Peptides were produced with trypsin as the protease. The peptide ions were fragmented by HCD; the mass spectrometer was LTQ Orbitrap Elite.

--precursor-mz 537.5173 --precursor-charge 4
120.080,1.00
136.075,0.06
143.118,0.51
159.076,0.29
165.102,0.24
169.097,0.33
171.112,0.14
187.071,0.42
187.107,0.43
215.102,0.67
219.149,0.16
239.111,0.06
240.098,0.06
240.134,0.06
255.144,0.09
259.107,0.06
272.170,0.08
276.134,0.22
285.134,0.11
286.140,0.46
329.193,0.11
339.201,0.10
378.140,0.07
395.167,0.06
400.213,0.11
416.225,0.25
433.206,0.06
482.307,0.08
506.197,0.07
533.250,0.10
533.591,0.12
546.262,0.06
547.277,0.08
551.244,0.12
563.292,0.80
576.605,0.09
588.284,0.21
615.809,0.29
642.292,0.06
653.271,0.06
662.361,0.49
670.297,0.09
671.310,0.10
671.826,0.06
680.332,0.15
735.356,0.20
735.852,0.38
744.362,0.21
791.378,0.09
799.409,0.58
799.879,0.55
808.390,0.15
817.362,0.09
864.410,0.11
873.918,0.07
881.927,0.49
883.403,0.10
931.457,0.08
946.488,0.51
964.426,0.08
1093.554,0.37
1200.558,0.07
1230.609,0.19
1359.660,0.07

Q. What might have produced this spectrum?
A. VDAVFQQEHFFHVFSGPR - very strong, 99%

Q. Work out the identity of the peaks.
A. 272.170 [y2]; 329.193 [y3]; 165.102 [y3^2]; 416.225 [y4]; 563.292 [y5]; 662.361 [y6]; 400.213 [y7^2]; 946.488 [y8]; 1093.554 [y9]; 547.277 [y9^2]; 1230.609 [y10]; 615.809 [y10^2]; 1359.660 [y11]; 680.332 [y11^2]; 744.362 [y12^2]; 808.390 [y13^2]; 881.927 [y14^2]; 588.284 [y14^3]; 931.457 [y15^2]; 215.102 [b2]; 286.140 [b3]; 255.144 [y2-NH3]; 546.262 [y5-NH3]; 671.826 [y11-NH3^2]; 735.356 [y12-H2O^2]; 735.852 [y12-NH3^2]; 799.879 [y13-NH3^2]; 187.107 [a2]; 143.118 [int(AV-CO)]; 159.076 [int(DA-CO)]; 171.112 [int(AV)]; 187.071 [int(DA)]; 276.134 [int(FQ)]; 285.134 [int(HF)]; 395.167 [int(QEH)]; 433.206 [int(DAVF)]; 120.080 [imm(F)]

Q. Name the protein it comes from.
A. Neutrophil collagenase (MMP8, P22894), residues 424 to 441.

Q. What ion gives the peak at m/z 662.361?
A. What appears at m/z 662.361 is y6, namely the last 6 residues (VFSGPR), charge 1+.